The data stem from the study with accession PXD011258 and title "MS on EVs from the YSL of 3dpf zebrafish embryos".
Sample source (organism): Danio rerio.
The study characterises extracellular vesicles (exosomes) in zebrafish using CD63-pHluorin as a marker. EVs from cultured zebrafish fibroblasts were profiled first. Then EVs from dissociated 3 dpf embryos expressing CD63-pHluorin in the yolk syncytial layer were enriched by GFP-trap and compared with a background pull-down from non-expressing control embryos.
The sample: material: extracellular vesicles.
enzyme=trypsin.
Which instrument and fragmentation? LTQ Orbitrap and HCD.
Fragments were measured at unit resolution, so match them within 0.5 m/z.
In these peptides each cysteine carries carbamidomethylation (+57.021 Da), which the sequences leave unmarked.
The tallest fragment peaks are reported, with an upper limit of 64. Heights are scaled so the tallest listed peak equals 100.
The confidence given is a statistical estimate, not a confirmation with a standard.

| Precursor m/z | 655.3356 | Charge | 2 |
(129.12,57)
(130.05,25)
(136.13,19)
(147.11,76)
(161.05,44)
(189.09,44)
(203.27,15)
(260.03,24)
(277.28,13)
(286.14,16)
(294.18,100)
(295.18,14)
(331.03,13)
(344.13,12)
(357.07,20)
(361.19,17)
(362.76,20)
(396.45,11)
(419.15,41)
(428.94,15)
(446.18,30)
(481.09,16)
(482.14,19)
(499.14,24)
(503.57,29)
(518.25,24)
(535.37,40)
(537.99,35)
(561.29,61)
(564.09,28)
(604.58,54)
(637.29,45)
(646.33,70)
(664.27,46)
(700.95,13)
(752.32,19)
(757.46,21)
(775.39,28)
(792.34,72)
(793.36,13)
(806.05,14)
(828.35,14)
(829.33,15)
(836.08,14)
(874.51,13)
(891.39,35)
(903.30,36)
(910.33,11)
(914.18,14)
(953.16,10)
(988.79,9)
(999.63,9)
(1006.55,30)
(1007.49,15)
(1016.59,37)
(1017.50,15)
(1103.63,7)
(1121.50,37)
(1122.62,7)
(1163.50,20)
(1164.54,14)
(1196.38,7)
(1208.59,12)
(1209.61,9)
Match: TSDDVKEQIFK
Posterior probability: 0.99
Modifications: none | Formula: C57H92N14O21 | Intensity explained: 58% | From protein: Small ribosomal subunit protein uS15 (rps13, Q6IMW6) | Protein's organism: Danio rerio | Precursor neutral mass: 1308.657 Da | Stretches of unproven order: none
Fragment ions:
| m/z | ion |
|---|---|
| 129.12 | y1-H2O |
| 147.11 | y1 |
| 161.05 | a2 |
| 189.09 | b2 |
| 286.14 | b3-H2O |
| 294.18 | y2 |
| 419.15 | b4 |
| 446.18 | y7++ |
| 518.25 | b5 |
| 535.37 | y4 |
| 561.29 | y9++ |
| 664.27 | y5 |
| 775.39 | b7 |
| 792.34 | y6 |
| 793.36 | y6 isotope |
| 874.51 | y7-NH3 |
| 891.39 | y7 |
| 903.30 | b8 |
| 1006.55 | y8 |
| 1007.49 | y8 isotope |
| 1016.59 | b9 |
| 1017.50 | b9 isotope |
| 1103.63 | y9-H2O |
| 1121.50 | y9 |
| 1122.62 | y9 isotope |
| 1163.50 | b10 |
| 1164.54 | b10 isotope |
| 1208.59 | y10 |
| 1209.61 | y10 isotope |